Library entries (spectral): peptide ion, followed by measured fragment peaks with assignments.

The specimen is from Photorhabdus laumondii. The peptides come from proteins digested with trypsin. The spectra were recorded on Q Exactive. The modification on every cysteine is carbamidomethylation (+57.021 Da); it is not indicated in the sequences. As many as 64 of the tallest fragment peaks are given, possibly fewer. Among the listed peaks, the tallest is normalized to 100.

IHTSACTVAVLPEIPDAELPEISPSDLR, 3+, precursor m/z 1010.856
pk 213.087 6 <PD internal>
pk 227.103 32 <PE internal>
pk 284.125 9 <PDA internal>
pk 288.203 16 <y2>
pk 312.192 6
pk 340.187 24 <LPE internal>
pk 385.171 3
pk 413.167 20 <PDAE internal>
pk 426.706 3 <b8-H2O++>
pk 435.711 4 <b8++>
pk 453.273 3 <LPEI internal>
pk 471.229 7 <b9++>
pk 498.256 6
pk 502.257 3
pk 507.268 11 <y9++>
pk 520.765 6 <b10++>
pk 526.252 17 <PDAEL internal>
pk 563.809 2 <y10++>
pk 577.308 3 <b11++>
pk 587.316 10 <y5>
pk 674.347 19 <y6>
pk 683.379 3
pk 752.347 9
pk 769.890 8 <y14++>
pk 771.340 4 <b7>
pk 787.431 10 <y7>
pk 826.418 3
pk 837.434 3
pk 852.405 6 <b8-H2O>
pk 865.431 10
pk 870.415 14 <b8>
pk 897.420 2
pk 916.476 4 <y8>
pk 923.439 3 <b9-H2O>
pk 939.477 5 <y17++>
pk 941.451 25 <b9>
pk 978.511 3
pk 996.511 4
pk 1002.501 2
pk 1012.530 3 <a10>
pk 1013.528 100 <y9>
pk 1022.512 3 <b10-H2O>
pk 1040.521 52 <b10>
pk 1094.560 3
pk 1125.604 3 <a11>
pk 1126.612 15 <y10>
pk 1135.595 5 <b11-H2O>
pk 1139.564 3
pk 1152.583 2
pk 1153.605 60 <b11>
pk 1255.654 9 <y11>
pk 1326.693 8 <y12>
pk 1377.673 3
pk 1379.704 9 <b13>
pk 1389.690 6
pk 1441.718 3 <y13>
pk 1478.724 2
pk 1492.786 18 <b14>
pk 1518.724 3
pk 1538.772 59 <y14>
pk 1594.748 2
pk 1595.725 3
pk 1877.955 12 <y17>
pk 2018.024 3 <b19>
Reliability: very high

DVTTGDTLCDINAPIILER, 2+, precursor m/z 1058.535
pk 175.119 19 <y1>
pk 185.092 11 <TT-H2O internal>
pk 187.108 21 <a2>
pk 203.103 7 <TT internal>
pk 215.103 21 <b2>
pk 274.103 11 <TGD internal>
pk 298.140 14 <b3-H2O>
pk 304.162 22 <y2>
pk 312.155 3
pk 316.150 16 <b3>
pk 357.140 9
pk 369.176 3
pk 375.151 26 <TTGD internal>
pk 381.176 5
pk 387.189 3 <GDTL internal>
pk 389.151 3 <LCD internal>
pk 399.188 18 <b4-H2O>
pk 417.246 45 <y3>
pk 438.198 4
pk 456.209 7 <b5-H2O>
pk 458.188 6
pk 470.228 4
pk 474.220 5 <b5>
pk 476.199 7
pk 488.241 4
pk 490.193 4 <DTLC internal>
pk 530.331 24 <y4>
pk 553.254 4
pk 571.261 7
pk 574.228 4
pk 589.259 7
pk 643.416 3 <y5>
pk 654.273 7
pk 672.284 14 <b7-H2O>
pk 686.296 3
pk 690.295 17 <b7>
pk 740.467 98 <y6>
pk 749.329 3
pk 763.293 5
pk 767.356 7
pk 785.368 14 <b8-H2O>
pk 803.380 8 <b8>
pk 811.504 43 <y7>
pk 864.342 6
pk 908.521 3 <y8-NH3>
pk 925.547 79 <y8>
pk 960.415 3
pk 963.405 3 <b9>
pk 1038.631 37 <y9>
pk 1061.448 4
pk 1078.433 4 <b10>
pk 1153.659 48 <y10>
pk 1155.682 5
pk 1173.514 3 <b11-H2O>
pk 1191.520 4 <b11>
pk 1296.668 6 <y11-NH3>
pk 1313.690 100 <y11>
pk 1358.591 3 <b13-H2O>
pk 1376.603 10 <b13>
pk 1426.774 37 <y12>
pk 1527.823 24 <y13>
pk 1642.851 12 <y14>
pk 1699.874 24
pk 1800.915 8 <y16>
Reliability: very high

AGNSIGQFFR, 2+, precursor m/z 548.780
pk 84.045 6 <Imm-Q-NH3>
pk 86.097 37 <Imm-L/I>
pk 87.056 23 <Imm-N>
pk 101.072 14 <a2>
pk 102.055 5
pk 104.053 4
pk 110.072 5
pk 120.081 21 <Imm-F>
pk 129.066 12 <b2>
pk 129.103 7
pk 136.076 6
pk 147.113 6
pk 157.061 5
pk 158.093 5 <y1-NH3>
pk 172.071 4 <GN internal>
pk 173.129 10 <SI-CO internal>
pk 175.119 21 <y1>
pk 183.113 4 <SI-H2O internal>
pk 185.092 7
pk 186.087 5 <GQ internal>
pk 197.129 6
pk 199.145 6
pk 201.124 15 <SI internal>
pk 202.082 8 <NS internal>
pk 219.150 6
pk 221.129 22
pk 231.113 5
pk 241.094 5
pk 243.109 13 <b3>
pk 244.165 5
pk 247.144 14
pk 249.124 13
pk 284.161 14
pk 285.119 8
pk 300.191 4
pk 302.173 6
pk 311.172 4
pk 312.130 19 <b4-H2O>
pk 314.150 15
pk 317.128 5
pk 322.188 7 <y2>
pk 327.167 4
pk 330.140 13 <b4>
pk 330.180 4
pk 332.161 29
pk 348.194 4
pk 350.172 7
pk 380.193 5
pk 397.220 5
pk 398.203 17
pk 403.235 6
pk 413.219 15
pk 415.233 5
pk 421.246 4
pk 431.229 21
pk 449.243 4
pk 469.256 10 <y3>
pk 530.321 5
pk 531.234 11
pk 597.314 6 <y4>
pk 637.311 5 <y5-NH3>
pk 654.336 100 <y5>
pk 767.420 28 <y6>
pk 854.452 19 <y7>
Reliability: very high